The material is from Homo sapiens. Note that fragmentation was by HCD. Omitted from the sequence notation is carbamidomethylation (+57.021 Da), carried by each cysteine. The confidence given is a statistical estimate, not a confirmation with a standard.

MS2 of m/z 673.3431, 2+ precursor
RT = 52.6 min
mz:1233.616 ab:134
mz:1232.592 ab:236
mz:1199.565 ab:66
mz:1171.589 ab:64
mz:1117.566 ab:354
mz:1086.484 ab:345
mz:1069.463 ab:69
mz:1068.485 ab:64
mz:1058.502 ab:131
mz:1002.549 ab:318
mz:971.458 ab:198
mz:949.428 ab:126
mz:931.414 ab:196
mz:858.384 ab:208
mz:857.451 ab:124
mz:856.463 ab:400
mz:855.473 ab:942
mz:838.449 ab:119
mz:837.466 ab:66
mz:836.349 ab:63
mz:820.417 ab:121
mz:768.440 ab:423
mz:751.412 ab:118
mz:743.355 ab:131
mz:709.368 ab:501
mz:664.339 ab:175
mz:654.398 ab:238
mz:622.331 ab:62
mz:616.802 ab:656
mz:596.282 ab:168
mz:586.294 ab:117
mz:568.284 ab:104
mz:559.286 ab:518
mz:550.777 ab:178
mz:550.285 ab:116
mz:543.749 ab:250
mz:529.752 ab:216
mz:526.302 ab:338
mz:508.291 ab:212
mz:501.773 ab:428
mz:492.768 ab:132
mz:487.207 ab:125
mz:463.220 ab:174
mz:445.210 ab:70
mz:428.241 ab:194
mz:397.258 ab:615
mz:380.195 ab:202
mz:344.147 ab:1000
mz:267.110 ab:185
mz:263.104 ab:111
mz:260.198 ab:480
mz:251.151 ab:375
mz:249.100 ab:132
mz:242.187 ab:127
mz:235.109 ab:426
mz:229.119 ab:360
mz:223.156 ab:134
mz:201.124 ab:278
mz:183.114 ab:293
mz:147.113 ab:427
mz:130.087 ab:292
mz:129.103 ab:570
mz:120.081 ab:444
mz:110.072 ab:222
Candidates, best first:
1. IDDFSNKEHLK | secure
PTMs: none
Elemental formula: C59H92N16O20
Monoisotopic mass: 1344.6674 Da
Precursor mass error: +3.2 ppm
Explained intensity: 80%
Bond coverage: 10 of 10
Protein match: N-acetylgalactosaminyltransferase 7 (GALNT7, Q86SF2)
Location: 245-255
Taxon: Homo sapiens
Stretches of unproven order: none
Peak labels:
147.113	y1
260.198	y2
397.258	y3
526.302	y4
654.398	y5
768.440	y6
855.473	y7
428.241	y7++
1002.549	y8
501.773	y8++
1117.566	y9
559.286	y9++
1232.592	y10
616.802	y10++
229.119	b2
344.147	b3
949.428	b8
1086.484	b9
543.749	b9++
1199.565	b10
129.103	y1-H2O
130.087	y1-NH3
242.187	y2-H2O
508.291	y4-H2O
751.412	y6-NH3
837.466	y7-H2O
838.449	y7-NH3
492.768	y8-H2O++
550.285	y9-H2O++
550.777	y9-NH3++
931.414	b8-H2O
1068.485	b9-H2O
1069.463	b9-NH3
201.124	a2
1058.502	a9
664.339	precursor-H2O++
223.156	internal HL-CO
235.109	internal FS
249.100	internal EH-H2O
251.151	internal HL
263.104	internal DF
267.110	internal EH
380.195	internal EHL
110.072	Imm-H
120.081	Imm-F